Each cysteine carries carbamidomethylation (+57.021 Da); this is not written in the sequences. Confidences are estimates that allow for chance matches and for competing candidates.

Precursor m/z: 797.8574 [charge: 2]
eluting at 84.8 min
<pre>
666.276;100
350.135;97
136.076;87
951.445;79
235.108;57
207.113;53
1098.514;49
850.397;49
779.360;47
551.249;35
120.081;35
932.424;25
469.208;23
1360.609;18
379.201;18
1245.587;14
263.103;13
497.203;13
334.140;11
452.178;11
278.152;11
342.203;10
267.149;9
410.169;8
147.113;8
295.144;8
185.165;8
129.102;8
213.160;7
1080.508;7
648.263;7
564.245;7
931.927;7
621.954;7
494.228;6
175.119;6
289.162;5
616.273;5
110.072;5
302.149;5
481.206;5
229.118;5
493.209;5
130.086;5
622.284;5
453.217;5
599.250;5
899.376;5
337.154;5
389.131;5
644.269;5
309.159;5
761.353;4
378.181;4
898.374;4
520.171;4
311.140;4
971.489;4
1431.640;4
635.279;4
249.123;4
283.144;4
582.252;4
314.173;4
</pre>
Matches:
#1 YADFFTAIDGDTMK	0.99
Molecular formula: C72H103N15O24S
Monoisotopic mass: 1593.7021 Da
Precursor error: -1.2 ppm
Cleavages seen: 13 of 13
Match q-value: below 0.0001
Source protein: Nitrous-oxide reductase (nosZ, A0A9W6GZE9)
Measured neutral mass: 1593.700 Da
Order not fixed by the main ion series: none
Labelled peaks:
y6	666.276
b3	350.135
imm Y	136.076
y9	951.445
b2	235.108
a2	207.113
y10	1098.514
y8	850.397
y7	779.360
y5	551.249
imm F	120.081
a4	469.208
y12	1360.609
y3	379.201
y11	1245.587
int. DF	263.103
b4	497.203
int. ADF	334.140
y2	278.152
int. FF-28	267.149
int. DFF	410.169
y1	147.113
int. FF	295.144
y1-18	129.102
y10-18	1080.508
y6-18	648.263
y4	494.228
a5	616.273
int. ADFF	481.206
int. ID	229.118
y1-17	130.086
int. DGDT	389.131
b5	644.269
y7-18	761.353
y13	1431.640
int. FT	249.123

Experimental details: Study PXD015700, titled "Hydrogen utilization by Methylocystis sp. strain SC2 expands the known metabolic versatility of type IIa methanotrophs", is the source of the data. The material is from Methylocystis hydrogenophila. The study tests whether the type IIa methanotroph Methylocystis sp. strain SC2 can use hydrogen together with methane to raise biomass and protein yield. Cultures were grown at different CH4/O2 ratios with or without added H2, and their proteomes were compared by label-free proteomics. Recorded for this sample: strain: SC2; material: cells. Cleavage enzyme: trypsin. Data acquired on Q Exactive.